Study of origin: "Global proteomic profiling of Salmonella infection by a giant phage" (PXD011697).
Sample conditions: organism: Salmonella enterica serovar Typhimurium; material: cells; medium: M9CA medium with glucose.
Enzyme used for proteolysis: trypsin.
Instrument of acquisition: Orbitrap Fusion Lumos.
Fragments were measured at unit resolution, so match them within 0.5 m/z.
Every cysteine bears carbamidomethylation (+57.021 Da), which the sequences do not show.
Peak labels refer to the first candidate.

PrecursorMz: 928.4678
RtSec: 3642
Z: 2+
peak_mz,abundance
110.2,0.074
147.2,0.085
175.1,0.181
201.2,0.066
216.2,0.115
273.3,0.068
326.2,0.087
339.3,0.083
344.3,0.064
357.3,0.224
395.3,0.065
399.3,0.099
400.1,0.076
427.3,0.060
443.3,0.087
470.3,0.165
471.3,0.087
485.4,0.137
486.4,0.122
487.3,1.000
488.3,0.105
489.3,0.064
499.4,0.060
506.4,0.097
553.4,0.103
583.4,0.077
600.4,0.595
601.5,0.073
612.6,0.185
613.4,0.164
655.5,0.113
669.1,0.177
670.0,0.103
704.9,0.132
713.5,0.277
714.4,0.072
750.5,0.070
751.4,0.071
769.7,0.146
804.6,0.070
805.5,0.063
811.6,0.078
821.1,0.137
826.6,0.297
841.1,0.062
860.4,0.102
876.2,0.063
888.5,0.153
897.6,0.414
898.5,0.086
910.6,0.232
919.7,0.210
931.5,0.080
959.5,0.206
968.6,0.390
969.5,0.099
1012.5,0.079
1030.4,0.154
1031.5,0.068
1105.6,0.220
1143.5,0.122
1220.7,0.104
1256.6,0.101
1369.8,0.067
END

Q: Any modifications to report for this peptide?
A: None to report.

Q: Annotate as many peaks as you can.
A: 175.1 [y(1)], 487.3 [y(4)], 600.4 [y(5)], 713.5 [y(6)], 826.6 [y(7)], 897.6 [y(8)], 968.6 [y(9)], 1105.6 [y(10)], 553.4 [y(10)++], 1220.7 [y(11)], 821.1 [y(15)++], 216.2 [b(2)], 273.3 [b(3)], 489.3 [b(5)], 751.4 [b(7)], 888.5 [b(8)], 959.5 [b(9)], 1030.4 [b(10)], 1143.5 [b(11)], 1256.6 [b(12)], 1369.8 [b(13)], 470.3 [y(4)-NH3], 583.4 [y(5)-NH3], 876.2 [y(16)-H2O++], 1012.5 [b(10)-H2O], 860.4 [a(8)], 919.7 [p-H2O++], 110.2 [immonium H], 488.3 [y(4) isotope], 601.5 [y(5) isotope], 714.4 [y(6) isotope], 898.5 [y(8) isotope], 969.5 [y(9) isotope], 1031.5 [b(10) isotope]

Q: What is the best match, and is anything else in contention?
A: SQGSEFDHAALILPSQR
Est. probability: 0.99

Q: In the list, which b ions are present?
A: b2, b3, b5, b7, b8, b9, b10, b11, b12 and b13.

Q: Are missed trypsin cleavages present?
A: Count: 0.

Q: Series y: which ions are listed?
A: y1, y4, y5, y6, y7, y8, y9, y10, y11 and y15.